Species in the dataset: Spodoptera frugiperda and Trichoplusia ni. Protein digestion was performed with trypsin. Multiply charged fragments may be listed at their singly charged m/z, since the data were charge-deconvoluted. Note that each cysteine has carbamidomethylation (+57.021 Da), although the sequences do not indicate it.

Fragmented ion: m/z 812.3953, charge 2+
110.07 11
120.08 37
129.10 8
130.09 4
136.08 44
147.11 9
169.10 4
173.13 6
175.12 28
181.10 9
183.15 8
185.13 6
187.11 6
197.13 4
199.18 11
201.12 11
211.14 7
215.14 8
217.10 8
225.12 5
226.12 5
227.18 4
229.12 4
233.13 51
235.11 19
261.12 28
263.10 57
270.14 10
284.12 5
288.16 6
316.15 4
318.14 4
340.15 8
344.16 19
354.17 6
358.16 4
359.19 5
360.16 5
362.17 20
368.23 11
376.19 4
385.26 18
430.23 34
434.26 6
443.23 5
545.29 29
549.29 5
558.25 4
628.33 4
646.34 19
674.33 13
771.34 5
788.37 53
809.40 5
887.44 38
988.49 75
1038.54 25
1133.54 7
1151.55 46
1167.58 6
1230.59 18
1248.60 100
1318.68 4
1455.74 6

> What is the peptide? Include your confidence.
FDLPYTVNECPIR, 99%

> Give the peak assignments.
1248.60 y10, 988.49 y8, 263.10 b2, 788.37 y6, 233.13 int(PY-CO), 1151.55 y9, 136.08 imm. Y, 887.44 y7, 120.08 imm. F, 545.29 y4, 261.12 int(PY), 175.12 y1, 362.17 int(PYT), 235.11 a2, 344.16 int(PYT-H2O), 385.26 y3, 1230.59 y10-H2O, 674.33 y5, 368.23 y3-NH3, 201.12 int(TV), 183.15 int(LP-CO), 1133.54 y9-H2O, 211.14 int(LP), 173.13 int(TV-CO), 771.34 y6-NH3, 229.12 int(DL), 376.19 b3